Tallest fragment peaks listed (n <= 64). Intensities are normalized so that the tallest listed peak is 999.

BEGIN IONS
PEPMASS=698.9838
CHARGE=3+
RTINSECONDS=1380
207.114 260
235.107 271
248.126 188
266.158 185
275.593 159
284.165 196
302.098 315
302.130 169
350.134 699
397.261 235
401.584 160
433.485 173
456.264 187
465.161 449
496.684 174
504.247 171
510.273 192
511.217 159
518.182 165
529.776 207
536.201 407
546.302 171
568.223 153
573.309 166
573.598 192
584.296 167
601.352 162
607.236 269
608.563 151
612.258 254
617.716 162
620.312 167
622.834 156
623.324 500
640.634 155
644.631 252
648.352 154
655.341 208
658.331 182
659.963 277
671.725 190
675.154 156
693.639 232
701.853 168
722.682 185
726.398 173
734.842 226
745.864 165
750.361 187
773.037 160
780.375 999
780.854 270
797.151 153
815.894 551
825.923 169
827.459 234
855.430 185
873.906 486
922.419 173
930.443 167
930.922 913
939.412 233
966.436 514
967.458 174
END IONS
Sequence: YADDAAEDTRDFAGEAIHK (fairly high, 90%)
PTMs: none | Precursor error: +0.3 ppm | Matched intensity: 38% | Cleavages seen: 6 of 18 | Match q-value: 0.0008 | Protein match: Embryonic protein DC-8-like (LOC101509550, A0A1S2YPX2) | Neutral mass: 2093.930 Da | Termini: one end was not made by the enzyme
Identified fragments: 780.375 (y14^2); 815.894 (y15^2 +A); 930.922 (y17^2 +DD); 966.436 (y18^2 +A); 644.631 (y18^3); 235.107 (b2 +YA); 350.134 (b3 +D); 465.161 (b4 +D); 536.201 (b5 +A); 607.236 (b6 +A); 855.430 (y8-NH3); 207.114 (a2); 302.098 (int. ADD)

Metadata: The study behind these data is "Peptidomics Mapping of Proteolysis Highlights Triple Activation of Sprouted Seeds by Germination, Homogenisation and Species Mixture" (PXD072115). The measurements were made on timsTOF Pro.